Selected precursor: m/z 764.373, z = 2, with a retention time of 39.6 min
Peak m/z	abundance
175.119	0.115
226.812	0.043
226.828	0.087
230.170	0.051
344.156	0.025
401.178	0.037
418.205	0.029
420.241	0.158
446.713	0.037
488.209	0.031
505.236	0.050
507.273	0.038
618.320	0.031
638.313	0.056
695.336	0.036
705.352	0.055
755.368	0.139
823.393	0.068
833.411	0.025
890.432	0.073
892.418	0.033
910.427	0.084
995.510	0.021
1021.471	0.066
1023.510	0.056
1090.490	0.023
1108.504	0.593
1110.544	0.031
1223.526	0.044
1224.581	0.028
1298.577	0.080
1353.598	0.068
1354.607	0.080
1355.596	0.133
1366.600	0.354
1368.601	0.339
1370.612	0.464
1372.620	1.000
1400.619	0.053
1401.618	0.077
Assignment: (tmtpro)-DSMGQSLSGGER
Certainty: confident
Modifications: a TMTpro tag on the N-terminus; Calculated mass: 1526.7320 Da; Backbone bonds with an ion: 10 of 11; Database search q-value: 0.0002; Order not shown by the fragments: none
Fragment annotation:
y1	175.119
y4	418.205
y5	505.236
y6	618.320
y7	705.352
y8	833.411
y9	890.432
y10	1021.471
y11	1108.504
b1	420.241
b2	507.273
b3	638.313
b4	695.336
b5	823.393
b6	910.427
b7	1023.510
b8	1110.544
b10	1224.581
y3-NH3	344.156
y4-NH3	401.178
y5-NH3	488.209
y11-H2O	1090.490
b6-H2O	892.418
a7	995.510
precursor-H2O++	755.368

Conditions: Protease for the digest: trypsin. Acquired on Orbitrap Fusion Lumos.